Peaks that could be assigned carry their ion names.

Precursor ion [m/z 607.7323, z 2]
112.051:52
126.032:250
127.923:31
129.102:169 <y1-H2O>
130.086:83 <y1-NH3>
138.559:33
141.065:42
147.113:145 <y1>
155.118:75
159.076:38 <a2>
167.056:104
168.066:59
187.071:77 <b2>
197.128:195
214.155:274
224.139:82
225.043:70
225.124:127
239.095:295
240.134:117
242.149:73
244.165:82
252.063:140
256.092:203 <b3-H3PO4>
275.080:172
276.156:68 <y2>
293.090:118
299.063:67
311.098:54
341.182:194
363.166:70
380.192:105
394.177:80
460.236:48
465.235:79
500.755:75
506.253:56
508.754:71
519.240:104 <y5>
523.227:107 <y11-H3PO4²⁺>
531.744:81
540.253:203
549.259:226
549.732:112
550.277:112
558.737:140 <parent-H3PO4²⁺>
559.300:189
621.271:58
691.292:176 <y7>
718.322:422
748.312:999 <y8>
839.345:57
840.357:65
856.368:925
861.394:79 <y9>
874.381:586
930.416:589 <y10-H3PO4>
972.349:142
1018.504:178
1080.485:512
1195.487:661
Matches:
* ADS[Phospho]LGGDGGEEK, probability 99%
Molecular formula: C44H72N13O25P; Precursor error: +0.0 ppm; Share of listed intensity explained: 28%; Bond coverage: 7 of 11; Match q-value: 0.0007; Measured neutral mass: 1213.450 Da; Stretches of unproven order: A1-D2, G6-D7, G8-E10

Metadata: The biological material was derived from Exaiptasia diaphana. Recorded for this sample: material: whole anemones; extract: TiO2 phosphopeptide enrichment after high pH fractionation. Cleavage enzyme: trypsin. Processing: isotope clusters collapsed and converted to charge 1; other peaks left as measured.